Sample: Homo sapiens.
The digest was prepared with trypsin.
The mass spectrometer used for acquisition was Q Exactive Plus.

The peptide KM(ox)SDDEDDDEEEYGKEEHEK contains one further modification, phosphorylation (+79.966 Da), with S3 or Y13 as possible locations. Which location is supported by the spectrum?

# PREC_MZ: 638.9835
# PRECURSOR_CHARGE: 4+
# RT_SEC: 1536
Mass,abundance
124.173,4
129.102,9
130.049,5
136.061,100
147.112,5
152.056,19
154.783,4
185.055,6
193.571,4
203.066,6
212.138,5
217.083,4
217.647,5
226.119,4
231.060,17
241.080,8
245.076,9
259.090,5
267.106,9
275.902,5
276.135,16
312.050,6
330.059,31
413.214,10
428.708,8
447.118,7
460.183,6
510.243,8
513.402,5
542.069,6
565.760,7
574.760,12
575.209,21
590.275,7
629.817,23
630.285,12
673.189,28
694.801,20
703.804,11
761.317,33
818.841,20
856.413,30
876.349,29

The ion evidence from b5 at 673.189, y12++ at 761.317 and y14++ at 876.349 matches a modified S3 and not a modification on Y13. The site turns out to be S3: KM(ox)S(ph)DDEDDDEEEYGKEEHEK.

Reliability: 99%
Assignments: y1-H2O 129.102, y1 147.112, internal-DD-CO 203.066, b2-CH4SO 212.138, internal-DE-CO 217.083, internal-DD 231.060, internal-EE-H2O 241.080, internal-DE 245.076, internal-EE 259.090, internal-EH 267.106, b2 276.135, y3 413.214, y7++ 428.708, b4-H3PO4 460.183, y8++ 510.243, y9-H2O++ 565.760, y9++ 574.760, b5-H3PO4 575.209, y10-H2O++ 630.285, b5 673.189, y11-H2O++ 694.801, y11++ 703.804, y12++ 761.317, y13++ 818.841, y7 856.413, y14++ 876.349